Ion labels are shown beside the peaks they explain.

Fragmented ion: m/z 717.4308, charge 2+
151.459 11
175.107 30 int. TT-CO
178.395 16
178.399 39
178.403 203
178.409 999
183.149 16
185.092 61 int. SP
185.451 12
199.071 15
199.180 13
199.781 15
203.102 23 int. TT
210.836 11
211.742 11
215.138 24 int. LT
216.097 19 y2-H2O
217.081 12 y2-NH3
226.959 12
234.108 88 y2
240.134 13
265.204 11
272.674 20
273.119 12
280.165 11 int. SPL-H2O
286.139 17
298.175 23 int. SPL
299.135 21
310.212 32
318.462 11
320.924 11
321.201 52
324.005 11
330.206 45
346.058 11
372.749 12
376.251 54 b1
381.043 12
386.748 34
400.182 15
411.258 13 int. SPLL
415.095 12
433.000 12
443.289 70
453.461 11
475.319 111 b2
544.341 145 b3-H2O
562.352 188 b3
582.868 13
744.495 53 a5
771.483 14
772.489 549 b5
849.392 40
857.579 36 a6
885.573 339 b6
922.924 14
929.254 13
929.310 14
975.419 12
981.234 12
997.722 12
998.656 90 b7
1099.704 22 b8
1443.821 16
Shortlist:
- (tmtpro)-AVSPLLLTTTN, 99%
Elemental formula: C58[13C]7H113N13[15N]2O20; Error: +0.6 ppm; Matched intensity: 49%; Backbone bonds with an ion: 8 of 10; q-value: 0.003; Taxon: Homo sapiens

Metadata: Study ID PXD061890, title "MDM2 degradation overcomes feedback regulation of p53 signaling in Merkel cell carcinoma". The sample derives from Homo sapiens. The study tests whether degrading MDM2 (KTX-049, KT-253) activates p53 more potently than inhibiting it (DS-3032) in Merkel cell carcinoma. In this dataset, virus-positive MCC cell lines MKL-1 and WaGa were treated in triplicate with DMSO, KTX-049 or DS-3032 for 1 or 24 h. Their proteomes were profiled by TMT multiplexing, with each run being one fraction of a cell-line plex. The protease here was trypsin. Instrument: Orbitrap Fusion Lumos (fragmentation by HCD).